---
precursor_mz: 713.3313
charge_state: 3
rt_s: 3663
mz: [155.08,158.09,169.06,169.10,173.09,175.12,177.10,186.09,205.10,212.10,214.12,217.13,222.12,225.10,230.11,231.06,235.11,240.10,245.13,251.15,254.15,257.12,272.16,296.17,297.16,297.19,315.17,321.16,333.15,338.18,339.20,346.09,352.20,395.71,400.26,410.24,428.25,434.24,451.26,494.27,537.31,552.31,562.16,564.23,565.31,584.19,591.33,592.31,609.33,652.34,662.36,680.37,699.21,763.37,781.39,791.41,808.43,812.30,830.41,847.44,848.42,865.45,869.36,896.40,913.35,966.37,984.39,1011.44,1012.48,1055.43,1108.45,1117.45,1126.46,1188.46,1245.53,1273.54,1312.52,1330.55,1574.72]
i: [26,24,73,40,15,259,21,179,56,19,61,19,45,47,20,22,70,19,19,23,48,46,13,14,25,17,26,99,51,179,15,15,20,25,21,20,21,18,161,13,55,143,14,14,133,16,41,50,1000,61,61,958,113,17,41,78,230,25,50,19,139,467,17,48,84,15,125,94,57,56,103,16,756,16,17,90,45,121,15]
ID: AAATLHSEDDDFGQAGTLYR (99%)
PTMs: none
Elemental formula: C91H136N26O34
Monoisotopic mass: 2136.9712 Da
Mass error: +0.4 ppm
Neutral mass: 2136.972 Da
Explained peaks: y_5 at 609.33; y_6 at 680.37; b_11 at 1126.46; y_8 at 865.45; y_1 at 175.12; y_7 at 808.43; y_2 at 338.18; GQ internal at 186.09; y_3 at 451.26; y_4 at 552.31; y_8-17 at 848.42; b_6 at 565.31; b_13 at 1330.55; b_11-18 at 1108.45; y_2-17 at 321.16; b_10 at 1011.44; b_12 at 1273.54; y_7-17 at 791.41; b_7 at 652.34; b_3 at 214.12; y_6-18 at 662.36; FG internal at 205.10; a_6 at 537.31; FGQ internal at 333.15; y_5-17 at 592.31; GTL-18 internal at 254.15; b_9 at 896.40; HS internal at 225.10; GQA internal at 257.12; y_5-18 at 591.33; b_8 at 781.39; AT-18 internal at 155.08; b_4 at 315.17; y_7-18(2+) at 395.71; b_4-18 at 297.16; y_1-17 at 158.09; LH internal at 251.15; DD internal at 231.06; a_5 at 400.26; FG-28 internal at 177.10; b_5 at 428.25; b_5-18 at 410.24; AGT internal at 230.11; TLH internal at 352.20; y_8-18 at 847.44; AGT-18 internal at 212.10; y_3-17 at 434.24; b_8-18 at 763.37; a_12 at 1245.53; DDD internal at 346.09; AT internal at 173.09; y_5-18(2+) at 296.17; GTL internal at 272.16

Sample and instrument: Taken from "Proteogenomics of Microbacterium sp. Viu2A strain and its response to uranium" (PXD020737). The sample was sourced from Microbacterium sp. Shotgun proteomics of the bacterium Microbacterium sp. Viu2A exposed to 10 µM uranyl nitrate versus an unexposed control. Cells were sampled 30 min, 4 h and 24 h after exposure, and proteins were identified against a database derived from the strain's complete genome. Conditions of this sample: strain: Viu2A. The peptides result from digestion with trypsin. The spectra were recorded on Q Exactive HF.